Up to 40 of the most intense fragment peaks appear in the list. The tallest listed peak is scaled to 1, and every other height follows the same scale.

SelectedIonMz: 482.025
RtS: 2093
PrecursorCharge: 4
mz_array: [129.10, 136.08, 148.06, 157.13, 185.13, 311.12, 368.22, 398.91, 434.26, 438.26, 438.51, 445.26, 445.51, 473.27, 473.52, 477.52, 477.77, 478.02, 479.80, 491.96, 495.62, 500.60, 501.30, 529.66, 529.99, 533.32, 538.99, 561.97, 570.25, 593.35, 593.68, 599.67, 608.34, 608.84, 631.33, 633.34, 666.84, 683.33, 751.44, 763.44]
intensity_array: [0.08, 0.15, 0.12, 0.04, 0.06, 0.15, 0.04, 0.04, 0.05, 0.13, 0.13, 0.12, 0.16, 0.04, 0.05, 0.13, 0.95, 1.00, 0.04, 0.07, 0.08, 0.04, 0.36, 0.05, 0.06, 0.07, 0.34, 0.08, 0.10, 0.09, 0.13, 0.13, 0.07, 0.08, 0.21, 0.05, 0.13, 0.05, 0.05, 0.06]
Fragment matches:
148.06,y_1
311.12,y_2
633.34,y_11²⁺
500.60,y_13³⁺
561.97,y_15³⁺
599.67,y_16³⁺
479.80,b_9²⁺
398.91,b_11³⁺
751.44,b_14²⁺
501.30,b_14³⁺
538.99,b_15³⁺
593.35,b_16³⁺
477.52,p-H2O⁴⁺
477.77,p-NH3⁴⁺
157.13,internal-IA-CO
185.13,internal-IA
136.08,Y immonium
478.02,p-NH3⁴⁺ 13C
593.68,b_16³⁺ 13C
Leading candidate: KIALPHGQLVHGIHLYE [near certain]
Mods: none; Formula: C90H141N25O22; Calculated mass: 1924.0683 Da; Explained intensity: 68%; Measured neutral mass: 1924.071 Da; Residues whose order the peaks leave open: A3-L4, P5-H6, G7-L9, V10-H11, G12-H14

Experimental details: The peptide ions were fragmented by HCD. Sample: chemically synthesised peptides.